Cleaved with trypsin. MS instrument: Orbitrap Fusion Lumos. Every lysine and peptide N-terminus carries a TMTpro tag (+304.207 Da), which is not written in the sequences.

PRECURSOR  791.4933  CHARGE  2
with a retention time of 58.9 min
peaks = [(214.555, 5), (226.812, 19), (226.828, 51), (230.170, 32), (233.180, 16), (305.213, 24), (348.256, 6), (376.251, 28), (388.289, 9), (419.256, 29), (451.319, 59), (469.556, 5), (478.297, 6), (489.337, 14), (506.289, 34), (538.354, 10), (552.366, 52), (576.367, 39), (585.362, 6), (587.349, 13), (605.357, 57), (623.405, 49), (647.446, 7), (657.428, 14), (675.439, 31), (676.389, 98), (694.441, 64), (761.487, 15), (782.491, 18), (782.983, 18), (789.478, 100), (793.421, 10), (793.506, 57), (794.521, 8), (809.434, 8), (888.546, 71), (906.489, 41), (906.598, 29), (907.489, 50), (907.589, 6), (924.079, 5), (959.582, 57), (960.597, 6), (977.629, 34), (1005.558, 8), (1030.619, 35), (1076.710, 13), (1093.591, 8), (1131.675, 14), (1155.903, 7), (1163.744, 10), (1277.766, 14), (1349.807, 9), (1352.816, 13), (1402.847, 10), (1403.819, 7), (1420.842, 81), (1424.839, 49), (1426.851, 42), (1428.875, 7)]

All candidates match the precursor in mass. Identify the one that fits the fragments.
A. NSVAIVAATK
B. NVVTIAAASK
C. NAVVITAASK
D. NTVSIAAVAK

A fits best. How many b and y ions match? 16 for A, 5 for B, 5 for C and 4 for D.

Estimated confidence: high, 99%
Labelled peaks: 451.319 (y1) | 552.366 (y2) | 623.405 (y3) | 694.441 (y4) | 793.506 (y5) | 906.598 (y6) | 977.629 (y7) | 419.256 (b1) | 506.289 (b2) | 605.357 (b3) | 676.389 (b4) | 789.478 (b5) | 888.546 (b6) | 959.582 (b7) | 1030.619 (b8) | 1131.675 (b9) | 960.597 (y7-NH3) | 587.349 (b3-H2O) | 478.297 (a2) | 761.487 (a5) | 782.491 (p-H2O(2+)) | 782.983 (p-NH3(2+)) | 305.213 (cleaved tag)